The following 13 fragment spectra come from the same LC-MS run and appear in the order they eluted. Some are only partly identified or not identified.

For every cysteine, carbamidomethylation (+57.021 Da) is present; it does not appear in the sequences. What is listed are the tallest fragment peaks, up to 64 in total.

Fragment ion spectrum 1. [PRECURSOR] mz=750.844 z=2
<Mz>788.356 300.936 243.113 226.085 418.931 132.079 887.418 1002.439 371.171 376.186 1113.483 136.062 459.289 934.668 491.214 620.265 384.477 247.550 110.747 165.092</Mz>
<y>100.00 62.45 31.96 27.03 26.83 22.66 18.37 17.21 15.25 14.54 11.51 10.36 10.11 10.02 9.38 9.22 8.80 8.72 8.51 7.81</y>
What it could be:
1. NQQQDVPAEDGGDK (99%)
Bond coverage: 8 of 13; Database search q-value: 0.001; Peptide ends: one end was not made by the enzyme; Residues the ladder does not order: N1-Q2, P7-A8, G11-K14
Peak annotations: 226.085 b2-17, 243.113 b2, 371.171 b3, 376.186 y4, 491.214 y5, 620.265 y6, 788.356 y8, 887.418 y9, 1002.439 y10, 1113.483 y11-17

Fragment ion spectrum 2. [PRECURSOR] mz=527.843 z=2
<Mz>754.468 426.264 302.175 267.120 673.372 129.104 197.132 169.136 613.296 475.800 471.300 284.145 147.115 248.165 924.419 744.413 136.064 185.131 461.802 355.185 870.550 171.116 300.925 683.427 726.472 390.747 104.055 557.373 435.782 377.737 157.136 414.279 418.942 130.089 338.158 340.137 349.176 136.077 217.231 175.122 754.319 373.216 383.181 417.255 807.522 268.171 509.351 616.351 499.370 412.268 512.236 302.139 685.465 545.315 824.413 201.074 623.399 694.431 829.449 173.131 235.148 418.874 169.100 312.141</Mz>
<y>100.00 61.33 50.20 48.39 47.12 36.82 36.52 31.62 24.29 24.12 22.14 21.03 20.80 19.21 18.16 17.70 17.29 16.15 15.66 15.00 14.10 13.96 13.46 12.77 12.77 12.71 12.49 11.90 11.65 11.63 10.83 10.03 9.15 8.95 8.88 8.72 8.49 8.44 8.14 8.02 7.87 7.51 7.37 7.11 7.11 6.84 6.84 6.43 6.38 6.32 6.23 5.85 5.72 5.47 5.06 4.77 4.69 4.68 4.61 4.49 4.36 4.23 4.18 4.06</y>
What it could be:
1. IAGQKPVITK (99%)
Bond coverage: 7 of 9; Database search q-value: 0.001; Peptide ends: one end was not made by the enzyme; Residues the ladder does not order: G3-Q4, P6-V7
Peak annotations: 129.104 y1-18, 130.089 y1-17, 147.115 y1, 157.136 a2, 185.131 b2, 248.165 y2, 435.782 y8^2, 471.300 y9^2, 557.373 y5, 685.465 y6, 694.431 b7, 807.522 b8, 870.550 y8

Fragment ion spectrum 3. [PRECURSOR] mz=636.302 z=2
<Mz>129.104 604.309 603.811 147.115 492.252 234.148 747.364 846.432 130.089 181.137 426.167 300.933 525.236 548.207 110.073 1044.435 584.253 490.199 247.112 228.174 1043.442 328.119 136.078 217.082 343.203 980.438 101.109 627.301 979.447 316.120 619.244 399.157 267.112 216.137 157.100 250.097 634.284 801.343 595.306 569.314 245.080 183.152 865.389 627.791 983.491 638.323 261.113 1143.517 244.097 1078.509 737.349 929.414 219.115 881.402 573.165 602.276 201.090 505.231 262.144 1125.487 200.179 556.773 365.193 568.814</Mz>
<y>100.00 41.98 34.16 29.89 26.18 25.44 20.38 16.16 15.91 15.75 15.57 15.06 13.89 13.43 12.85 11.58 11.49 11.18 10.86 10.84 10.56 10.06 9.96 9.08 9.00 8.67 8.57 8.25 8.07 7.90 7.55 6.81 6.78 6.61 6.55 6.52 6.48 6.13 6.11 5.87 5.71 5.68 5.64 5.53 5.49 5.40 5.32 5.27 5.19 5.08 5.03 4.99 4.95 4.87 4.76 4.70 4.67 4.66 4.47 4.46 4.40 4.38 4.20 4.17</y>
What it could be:
1. KVN(+0.98)QMM(+15.99)SAMSK (50%)
2. KVN(+0.98)QM(+15.99)MSAMSK (45%)
Peak annotations, taking the likeliest candidate: 101.109 a1, 129.104 y1-18, 130.089 y1-17, 147.115 y1, 200.179 a2, 216.137 y2-18, 228.174 b2, 234.148 y2, 343.203 b3, 365.193 y3, 627.301 parent-18^2, 627.791 parent-17^2, 801.343 y7, 980.438 y9-64, 1044.435 y9, 1125.487 b10

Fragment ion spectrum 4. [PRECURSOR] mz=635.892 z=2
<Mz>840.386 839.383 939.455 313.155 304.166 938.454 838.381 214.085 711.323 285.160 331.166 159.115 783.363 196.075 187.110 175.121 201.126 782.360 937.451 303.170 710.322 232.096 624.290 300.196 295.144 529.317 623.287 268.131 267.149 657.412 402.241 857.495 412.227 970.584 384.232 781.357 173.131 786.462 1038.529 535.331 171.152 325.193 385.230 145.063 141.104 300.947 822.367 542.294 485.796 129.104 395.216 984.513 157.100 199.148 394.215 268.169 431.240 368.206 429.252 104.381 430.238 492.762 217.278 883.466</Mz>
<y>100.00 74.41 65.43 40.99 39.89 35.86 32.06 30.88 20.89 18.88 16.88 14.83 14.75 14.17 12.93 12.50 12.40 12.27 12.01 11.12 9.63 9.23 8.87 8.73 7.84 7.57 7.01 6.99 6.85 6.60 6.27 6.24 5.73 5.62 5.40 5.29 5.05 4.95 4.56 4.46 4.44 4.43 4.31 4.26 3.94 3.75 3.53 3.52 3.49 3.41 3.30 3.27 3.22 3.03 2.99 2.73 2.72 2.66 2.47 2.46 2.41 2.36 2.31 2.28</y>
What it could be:
1. SLVLAEKPSVAR isolated at M+1 (90%)
Bond coverage: 7 of 11; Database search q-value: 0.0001; Residues the ladder does not order: S1-L2, P8-A11
Peak annotations: 173.131 a2, 175.121 y1, 201.126 b2, 300.196 b3, 429.252 y8^2, 485.796 y9^2, 529.317 y5, 535.331 y10^2, 657.412 y6, 786.462 y7, 857.495 y8, 970.584 y9

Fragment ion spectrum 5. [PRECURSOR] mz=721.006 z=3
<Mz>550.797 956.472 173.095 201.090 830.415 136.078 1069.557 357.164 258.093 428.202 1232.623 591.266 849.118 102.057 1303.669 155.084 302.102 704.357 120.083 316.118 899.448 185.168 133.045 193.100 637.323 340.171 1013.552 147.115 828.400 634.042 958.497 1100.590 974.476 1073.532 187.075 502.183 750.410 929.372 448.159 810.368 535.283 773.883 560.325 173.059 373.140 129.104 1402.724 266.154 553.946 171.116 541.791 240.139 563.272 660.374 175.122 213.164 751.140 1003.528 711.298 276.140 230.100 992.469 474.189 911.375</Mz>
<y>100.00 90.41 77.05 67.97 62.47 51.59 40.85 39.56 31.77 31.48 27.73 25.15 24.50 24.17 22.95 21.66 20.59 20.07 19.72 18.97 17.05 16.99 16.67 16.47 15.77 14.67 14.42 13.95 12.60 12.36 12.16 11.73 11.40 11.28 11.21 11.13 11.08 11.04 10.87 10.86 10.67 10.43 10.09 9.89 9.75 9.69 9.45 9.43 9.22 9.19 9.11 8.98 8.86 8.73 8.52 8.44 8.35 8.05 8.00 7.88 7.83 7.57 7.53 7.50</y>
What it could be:
1. AEDGEPCVAYIGAD(-18.01)GAGHYVK (80%)
2. something else (20%)
Peak annotations: 102.057 immonium E, 129.104 y1-18, 133.045 immonium C(cam), 136.078 immonium Y, 147.115 y1, 171.116 int(VA), 173.059 int(DG), 173.095 a2, 187.075 int(GE), 201.090 b2, 230.100 int(PC-28), 258.093 int(PC), 302.102 int(EDG), 316.118 b3, 357.164 int(PCV), 373.140 b4, 428.202 int(PCVA), 474.189 a5, 502.183 b5, 535.283 y11^2, 591.266 int(PCVAY), 704.357 int(PCVAYI), 830.415 y16^2, 899.448 y9, 911.375 b9-18, 929.372 b9, 956.472 y10, 1069.557 y11, 1232.623 y12, 1303.669 y13, 1402.724 y14

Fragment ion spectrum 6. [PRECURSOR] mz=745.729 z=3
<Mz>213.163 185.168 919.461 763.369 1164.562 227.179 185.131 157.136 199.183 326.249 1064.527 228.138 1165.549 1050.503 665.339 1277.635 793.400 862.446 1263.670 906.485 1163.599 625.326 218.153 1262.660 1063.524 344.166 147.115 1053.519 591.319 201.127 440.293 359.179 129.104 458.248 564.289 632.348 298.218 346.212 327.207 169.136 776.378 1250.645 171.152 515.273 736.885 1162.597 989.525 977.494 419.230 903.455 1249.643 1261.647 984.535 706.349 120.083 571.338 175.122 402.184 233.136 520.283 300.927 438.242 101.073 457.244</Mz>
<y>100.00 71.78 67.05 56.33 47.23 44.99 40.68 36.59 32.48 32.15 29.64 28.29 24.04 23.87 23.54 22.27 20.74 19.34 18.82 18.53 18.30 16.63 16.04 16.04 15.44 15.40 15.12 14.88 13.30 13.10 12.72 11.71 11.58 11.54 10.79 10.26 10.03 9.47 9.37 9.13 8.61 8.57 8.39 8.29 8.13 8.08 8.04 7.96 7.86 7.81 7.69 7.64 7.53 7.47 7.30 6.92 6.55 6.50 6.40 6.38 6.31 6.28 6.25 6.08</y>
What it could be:
1. AILSGAQAANSPVM(+15.99)IQTSMGAAK isolated at M+2 (95%)
Bond coverage: 11 of 22; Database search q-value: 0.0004; Residues the ladder does not order: A1-I2, S4-S11, P12-V13, S18-M19, G20-A21
Peak annotations: 101.073 immonium Q, 129.104 y1-18, 147.115 y1, 157.136 a2, 185.131 b2, 201.127 y2-17, 218.153 y2, 298.218 b3, 346.212 y4, 564.289 y6, 625.326 y12^2, 665.339 y7, 776.378 y8-17, 793.400 y8, 906.485 y9, 989.525 y10-64, 1053.519 y10, 1249.643 y12, 1250.645 y12 13C

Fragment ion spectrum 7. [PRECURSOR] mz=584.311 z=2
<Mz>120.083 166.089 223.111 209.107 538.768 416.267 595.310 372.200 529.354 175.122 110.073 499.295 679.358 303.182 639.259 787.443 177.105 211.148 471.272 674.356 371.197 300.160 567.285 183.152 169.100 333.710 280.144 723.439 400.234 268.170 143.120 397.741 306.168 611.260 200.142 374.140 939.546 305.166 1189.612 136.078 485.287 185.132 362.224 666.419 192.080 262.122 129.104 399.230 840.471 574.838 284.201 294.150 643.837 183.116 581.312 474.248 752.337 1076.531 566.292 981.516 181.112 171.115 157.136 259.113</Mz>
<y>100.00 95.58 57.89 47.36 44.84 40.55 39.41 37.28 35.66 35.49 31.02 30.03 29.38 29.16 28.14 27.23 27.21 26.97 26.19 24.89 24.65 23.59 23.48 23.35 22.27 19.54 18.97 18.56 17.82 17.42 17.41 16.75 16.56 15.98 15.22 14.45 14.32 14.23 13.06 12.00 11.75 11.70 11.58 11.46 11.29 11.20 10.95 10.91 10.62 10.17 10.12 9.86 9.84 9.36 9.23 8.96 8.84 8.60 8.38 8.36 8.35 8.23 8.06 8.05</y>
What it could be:
1. (-18.01)-EFDAGHILGAR (70%)
2. something else (30%)
Peak annotations: 110.073 immonium H, 120.083 immonium F, 175.122 y1, 259.113 b2, 284.201 int(ILG), 303.182 y3, 333.710 y6^2, 362.224 y7^2, 374.140 b3, 397.741 y8^2, 416.267 y4, 529.354 y5, 639.259 b6, 666.419 y6, 723.439 y7

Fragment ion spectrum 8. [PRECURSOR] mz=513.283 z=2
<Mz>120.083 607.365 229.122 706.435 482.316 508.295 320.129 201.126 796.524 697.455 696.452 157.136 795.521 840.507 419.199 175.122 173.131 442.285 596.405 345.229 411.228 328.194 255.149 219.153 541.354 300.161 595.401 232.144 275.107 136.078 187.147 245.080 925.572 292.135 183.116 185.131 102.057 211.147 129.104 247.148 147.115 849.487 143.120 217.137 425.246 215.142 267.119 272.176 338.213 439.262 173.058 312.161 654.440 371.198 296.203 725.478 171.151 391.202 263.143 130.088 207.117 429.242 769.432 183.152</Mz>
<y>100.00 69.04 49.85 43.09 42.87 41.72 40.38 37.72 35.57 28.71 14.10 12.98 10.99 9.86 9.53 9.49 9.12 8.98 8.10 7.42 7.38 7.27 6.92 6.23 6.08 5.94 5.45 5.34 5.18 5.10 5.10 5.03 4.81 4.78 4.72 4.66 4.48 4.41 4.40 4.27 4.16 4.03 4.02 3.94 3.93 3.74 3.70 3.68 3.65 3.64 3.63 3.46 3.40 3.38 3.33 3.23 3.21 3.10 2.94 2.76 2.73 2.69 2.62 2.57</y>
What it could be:
1. DGFVVYIGR (99%)
Bond coverage: 7 of 8; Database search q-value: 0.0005; Residues the ladder does not order: D1-G2
Peak annotations: 120.083 immonium F, 136.078 immonium Y, 173.058 b2, 175.122 y1, 219.153 int(FV-28), 232.144 y2, 247.148 int(FV), 263.143 int(VY), 292.135 a3, 320.129 b3, 345.229 y3, 391.202 a4, 419.199 b4, 508.295 y4, 607.365 y5, 706.435 y6

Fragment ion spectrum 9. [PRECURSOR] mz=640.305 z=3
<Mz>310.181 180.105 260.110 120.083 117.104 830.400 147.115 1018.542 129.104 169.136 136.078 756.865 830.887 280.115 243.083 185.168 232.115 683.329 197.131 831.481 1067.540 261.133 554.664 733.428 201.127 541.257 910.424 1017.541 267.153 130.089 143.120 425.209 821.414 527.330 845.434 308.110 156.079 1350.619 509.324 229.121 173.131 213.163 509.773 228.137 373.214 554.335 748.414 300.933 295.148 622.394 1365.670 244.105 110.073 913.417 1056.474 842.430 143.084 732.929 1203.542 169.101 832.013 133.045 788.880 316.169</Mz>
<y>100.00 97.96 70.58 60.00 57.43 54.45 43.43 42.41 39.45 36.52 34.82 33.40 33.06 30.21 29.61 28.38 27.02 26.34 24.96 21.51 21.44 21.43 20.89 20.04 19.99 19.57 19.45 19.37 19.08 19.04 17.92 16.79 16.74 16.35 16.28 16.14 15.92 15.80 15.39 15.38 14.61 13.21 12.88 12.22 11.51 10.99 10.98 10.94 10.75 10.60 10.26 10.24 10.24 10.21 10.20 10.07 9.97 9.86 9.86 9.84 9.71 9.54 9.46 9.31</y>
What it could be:
1. VCFFTSN(-17.03)HIEYIDYK (65%)
2. something else (35%)
Peak annotations: 110.073 immonium H, 120.083 immonium F, 129.104 y1-18, 130.089 y1-17, 133.045 immonium C(cam), 136.078 immonium Y, 147.115 y1, 232.115 a2, 260.110 b2, 310.181 y2, 425.209 y3, 683.329 y11^2, 756.865 y12^2, 830.400 y6, 910.424 y14^2

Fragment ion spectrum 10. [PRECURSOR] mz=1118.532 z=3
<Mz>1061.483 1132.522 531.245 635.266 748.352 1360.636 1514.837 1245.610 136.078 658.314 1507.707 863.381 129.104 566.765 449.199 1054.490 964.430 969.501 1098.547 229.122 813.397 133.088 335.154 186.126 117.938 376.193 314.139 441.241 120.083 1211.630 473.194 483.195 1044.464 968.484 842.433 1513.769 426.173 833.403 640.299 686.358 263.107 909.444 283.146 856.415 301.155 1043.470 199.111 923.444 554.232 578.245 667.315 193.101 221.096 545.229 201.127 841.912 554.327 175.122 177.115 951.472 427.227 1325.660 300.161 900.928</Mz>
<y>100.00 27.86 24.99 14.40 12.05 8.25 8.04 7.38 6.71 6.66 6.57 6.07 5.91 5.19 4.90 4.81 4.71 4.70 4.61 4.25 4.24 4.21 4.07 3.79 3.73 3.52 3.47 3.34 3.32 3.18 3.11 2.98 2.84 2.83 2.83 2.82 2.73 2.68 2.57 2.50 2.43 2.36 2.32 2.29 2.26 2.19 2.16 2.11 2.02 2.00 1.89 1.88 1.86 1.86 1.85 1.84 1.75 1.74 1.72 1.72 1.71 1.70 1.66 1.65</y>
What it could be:
1. LDEN(+0.98)GKPTLELNDNAGYFDLAPTDLGENCR isolated at M+1 (90%)
Bond coverage: 22 of 29; Residues the ladder does not order: L1-D2, E3-N4, G5-K6, P7-T8, N12-A15
Peak annotations: 120.083 immonium F, 136.078 immonium Y, 175.122 y1, 186.126 int(GK), 193.101 int(GY-28), 199.111 int(PT), 201.127 a2, 221.096 int(GY), 229.122 b2, 263.107 int(FD), 300.161 int(DLA), 301.155 int(N(+0.98)GK), 314.139 int(PTD), 335.154 y2, 376.193 int(FDL), 426.173 int(YFD), 427.227 int(PTDL), 441.241 int(PTLE), 449.199 y3, 473.194 b4, 483.195 int(GYFD), 531.245 y9^2, 554.327 int(PTLEL), 566.765 y10^2, 578.245 y4, 635.266 y5, 640.299 b6-18, 658.314 b6, 748.352 y6, 813.397 b15^2, 833.403 b16-17^2, 841.912 b16^2, 856.415 b8, 863.381 y7, 923.444 b17^2, 964.430 y8, 969.501 b9, 1043.470 y9-18, 1044.464 y9-17, 1054.490 b19^2, 1061.483 y9, 1098.547 b10, 1132.522 y10, 1211.630 b11, 1245.610 y11, 1360.636 y12, 1507.707 y13

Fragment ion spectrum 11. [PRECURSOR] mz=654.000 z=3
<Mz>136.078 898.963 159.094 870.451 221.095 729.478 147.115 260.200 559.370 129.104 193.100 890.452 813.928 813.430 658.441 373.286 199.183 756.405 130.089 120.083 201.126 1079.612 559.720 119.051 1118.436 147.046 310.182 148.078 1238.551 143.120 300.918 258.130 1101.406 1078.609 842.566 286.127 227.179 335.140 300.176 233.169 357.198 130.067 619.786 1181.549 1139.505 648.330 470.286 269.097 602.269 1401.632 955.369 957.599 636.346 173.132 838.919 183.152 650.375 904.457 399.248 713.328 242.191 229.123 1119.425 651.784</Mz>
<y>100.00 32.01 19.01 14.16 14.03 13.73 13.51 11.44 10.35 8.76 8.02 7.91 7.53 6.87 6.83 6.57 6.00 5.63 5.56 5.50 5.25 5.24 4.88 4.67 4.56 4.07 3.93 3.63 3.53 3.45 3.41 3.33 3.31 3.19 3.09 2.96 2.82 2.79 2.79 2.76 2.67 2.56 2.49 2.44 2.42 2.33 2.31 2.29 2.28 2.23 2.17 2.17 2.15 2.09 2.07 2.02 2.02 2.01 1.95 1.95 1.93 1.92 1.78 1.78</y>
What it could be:
1. YGNNDD(-18.01)RADDIAVWLLK (35%)
2. YGNND(-18.01)DRADDIAVWLLK (35%)
3. YGNNDDRAD(-18.01)DIAVWLLK (15%)
4. something else (15%)
Peak annotations, taking the likeliest candidate: 129.104 y1-18, 130.089 y1-17, 136.078 immonium Y, 147.115 y1, 159.094 immonium W, 193.100 a2, 199.183 int(LL-28), 201.126 int(DI-28), 221.095 b2, 227.179 int(LL), 229.123 int(DI), 242.191 y2-18, 260.200 y2, 300.176 int(WL), 335.140 b3, 357.198 int(AVW), 373.286 y3, 399.248 int(VWL), 470.286 int(IAVW), 559.370 y4, 559.720 b10^2, 648.330 parent-17^3, 651.784 b12^2, 658.441 y5, 729.478 y6, 756.405 y13^2, 813.430 y14^2, 813.928 y14^2 13C, 842.566 y7, 870.451 y15^2, 890.452 y16-17^2, 898.963 y16^2, 957.599 y8, 1101.406 b10-17, 1118.436 b10, 1401.632 b13

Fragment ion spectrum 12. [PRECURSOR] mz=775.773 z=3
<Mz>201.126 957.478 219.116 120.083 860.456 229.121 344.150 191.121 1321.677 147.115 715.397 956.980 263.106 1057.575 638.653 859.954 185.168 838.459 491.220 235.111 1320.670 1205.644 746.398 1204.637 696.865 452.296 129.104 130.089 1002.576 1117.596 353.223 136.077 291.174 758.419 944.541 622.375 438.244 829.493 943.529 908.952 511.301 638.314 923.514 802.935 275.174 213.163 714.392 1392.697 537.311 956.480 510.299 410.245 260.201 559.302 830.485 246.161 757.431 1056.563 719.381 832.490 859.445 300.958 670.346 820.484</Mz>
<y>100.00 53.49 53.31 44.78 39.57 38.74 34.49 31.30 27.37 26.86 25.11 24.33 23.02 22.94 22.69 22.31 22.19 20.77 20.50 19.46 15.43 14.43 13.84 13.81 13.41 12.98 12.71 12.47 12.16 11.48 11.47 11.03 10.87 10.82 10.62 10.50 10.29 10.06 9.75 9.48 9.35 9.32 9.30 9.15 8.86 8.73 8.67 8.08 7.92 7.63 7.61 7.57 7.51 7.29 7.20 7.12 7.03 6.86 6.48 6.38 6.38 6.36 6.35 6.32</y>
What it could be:
1. VLN(-17.03)GLGIAIVSTSEGVITDKEAR (40%)
2. something else (60%)
Peak annotations: 185.168 a2, 213.163 b2, 246.161 y2, 537.311 b6, 559.302 y10^2, 696.865 y13^2, 719.381 y6, 746.398 y14^2, 802.935 y15^2, 838.459 y16^2, 923.514 y18^2, 1117.596 y10, 1204.637 y11, 1205.644 y11 13C, 1392.697 y13

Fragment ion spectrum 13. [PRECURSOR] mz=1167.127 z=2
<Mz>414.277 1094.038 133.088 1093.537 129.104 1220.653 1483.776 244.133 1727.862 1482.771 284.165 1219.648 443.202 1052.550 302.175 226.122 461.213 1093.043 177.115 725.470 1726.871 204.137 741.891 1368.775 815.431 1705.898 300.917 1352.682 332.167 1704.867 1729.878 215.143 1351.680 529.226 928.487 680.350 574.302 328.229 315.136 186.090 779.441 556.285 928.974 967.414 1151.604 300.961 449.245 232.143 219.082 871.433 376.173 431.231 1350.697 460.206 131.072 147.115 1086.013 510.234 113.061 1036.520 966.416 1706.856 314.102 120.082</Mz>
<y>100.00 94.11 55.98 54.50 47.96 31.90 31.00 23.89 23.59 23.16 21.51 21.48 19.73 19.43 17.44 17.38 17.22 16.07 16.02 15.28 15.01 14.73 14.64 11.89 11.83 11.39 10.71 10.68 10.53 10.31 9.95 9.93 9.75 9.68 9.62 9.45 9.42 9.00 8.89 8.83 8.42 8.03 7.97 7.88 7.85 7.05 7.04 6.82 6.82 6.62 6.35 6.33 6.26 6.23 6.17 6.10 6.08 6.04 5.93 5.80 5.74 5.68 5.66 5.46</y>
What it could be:
1. EIAM(+15.99)IFQDPMTSLNPTIPIGK isolated at M+1 (90%)
Bond coverage: 7 of 20; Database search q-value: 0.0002; Residues the ladder does not order: E1-M4, F6-D8, P9-N14, P15-I17, P18-I19
Peak annotations: 120.082 immonium F, 129.104 y1-18, 147.115 y1, 204.137 y2, 215.143 a2, 284.165 int(TSL-18), 302.175 int(TSL), 332.167 int(IAM(+15.99)), 414.277 y4, 443.202 b4-18, 461.213 b4, 556.285 b5-18, 574.302 b5, 725.470 y7, 1368.775 y13

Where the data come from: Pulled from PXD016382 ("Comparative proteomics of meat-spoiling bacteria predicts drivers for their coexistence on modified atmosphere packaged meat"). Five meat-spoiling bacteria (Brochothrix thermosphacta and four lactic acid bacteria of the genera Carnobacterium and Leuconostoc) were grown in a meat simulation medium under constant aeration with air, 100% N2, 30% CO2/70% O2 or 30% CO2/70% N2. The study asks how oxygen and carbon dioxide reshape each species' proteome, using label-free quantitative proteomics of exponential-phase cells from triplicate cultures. Sample details: material: bacterial cells; medium: meat simulation medium; time: exponential growth phase. For digestion, trypsin was used. Acquisition: HCD on Q Exactive HF-X.